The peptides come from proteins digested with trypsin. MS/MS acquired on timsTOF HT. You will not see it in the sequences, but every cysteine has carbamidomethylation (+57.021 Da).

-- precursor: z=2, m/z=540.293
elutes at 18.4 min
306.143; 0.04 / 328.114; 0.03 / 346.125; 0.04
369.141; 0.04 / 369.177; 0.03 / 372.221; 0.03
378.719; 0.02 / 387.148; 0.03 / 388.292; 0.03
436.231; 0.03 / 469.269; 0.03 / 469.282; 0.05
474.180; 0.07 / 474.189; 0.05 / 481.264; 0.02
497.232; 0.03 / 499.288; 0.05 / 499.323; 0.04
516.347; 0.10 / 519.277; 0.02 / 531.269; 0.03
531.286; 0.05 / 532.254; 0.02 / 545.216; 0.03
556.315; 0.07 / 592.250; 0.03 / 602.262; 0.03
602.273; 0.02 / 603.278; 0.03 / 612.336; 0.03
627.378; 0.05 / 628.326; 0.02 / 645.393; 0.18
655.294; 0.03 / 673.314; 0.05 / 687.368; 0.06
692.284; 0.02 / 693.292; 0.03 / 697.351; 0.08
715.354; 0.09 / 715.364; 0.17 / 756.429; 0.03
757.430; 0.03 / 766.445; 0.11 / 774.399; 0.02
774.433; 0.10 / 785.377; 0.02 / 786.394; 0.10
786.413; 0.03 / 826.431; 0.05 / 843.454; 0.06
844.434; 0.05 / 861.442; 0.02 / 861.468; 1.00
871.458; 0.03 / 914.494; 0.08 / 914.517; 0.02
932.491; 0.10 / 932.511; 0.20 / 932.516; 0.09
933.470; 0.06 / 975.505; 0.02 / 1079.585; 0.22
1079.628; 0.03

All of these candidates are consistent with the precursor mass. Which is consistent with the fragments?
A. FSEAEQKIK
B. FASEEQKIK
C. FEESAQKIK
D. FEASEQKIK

The peptide is FASEEQKIK (B). How many b and y ions match? 6 for A, 9 for B, 5 for C and 6 for D.

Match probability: 99%
Ion assignments:
- b_3, 306.143
- int. SEE-H2O, 328.114
- int. SEE, 346.125
- int. EEQ-H2O, 369.141
- y_6-H2O++, 378.719
- int. EEQ, 387.148
- y_3, 388.292
- int. SEEQ, 474.180
- int. EQKI, 499.288
- y_4-NH3, 499.323
- y_4, 516.347
- p-H2O++, 531.286
- y_5-H2O, 627.378
- y_5, 645.393
- b_6, 692.284
- y_6-H2O, 756.429
- y_6, 774.433
- y_7-H2O, 843.454
- y_7-NH3, 844.434
- y_7, 861.468
- y_8-H2O, 914.494
- y_8, 932.511
- b_8, 933.470